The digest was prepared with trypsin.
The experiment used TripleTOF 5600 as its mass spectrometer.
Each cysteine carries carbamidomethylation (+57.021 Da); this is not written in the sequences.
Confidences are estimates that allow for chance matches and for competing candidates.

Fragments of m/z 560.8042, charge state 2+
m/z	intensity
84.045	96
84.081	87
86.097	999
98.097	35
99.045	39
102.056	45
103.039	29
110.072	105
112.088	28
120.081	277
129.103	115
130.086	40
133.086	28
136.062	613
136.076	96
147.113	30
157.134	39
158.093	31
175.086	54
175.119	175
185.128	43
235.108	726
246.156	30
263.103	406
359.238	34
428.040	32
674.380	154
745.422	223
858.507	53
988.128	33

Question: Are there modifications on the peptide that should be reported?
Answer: No modifications to list.

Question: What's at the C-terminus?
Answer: R (arginine).

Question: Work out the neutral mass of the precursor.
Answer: The neutral mass is 1119.594 Da, from (m/z − 1.00728) × 2.

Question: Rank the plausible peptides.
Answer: DFIADSILAR
Estimated probability: 99%

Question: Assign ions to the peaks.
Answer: imm(L/I) = 86.097, imm(R-17) = 112.088, imm(F) = 120.081, int(IA-28) = 157.134, y1-17 = 158.093, y1 = 175.119, int(IA) = 185.128, a2 = 235.108, y2 = 246.156, b2 = 263.103, y3 = 359.238, y6 = 674.380, y7 = 745.422, y8 = 858.507

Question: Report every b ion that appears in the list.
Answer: b2.

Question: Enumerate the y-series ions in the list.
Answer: y1, y2, y3, y6, y7 and y8.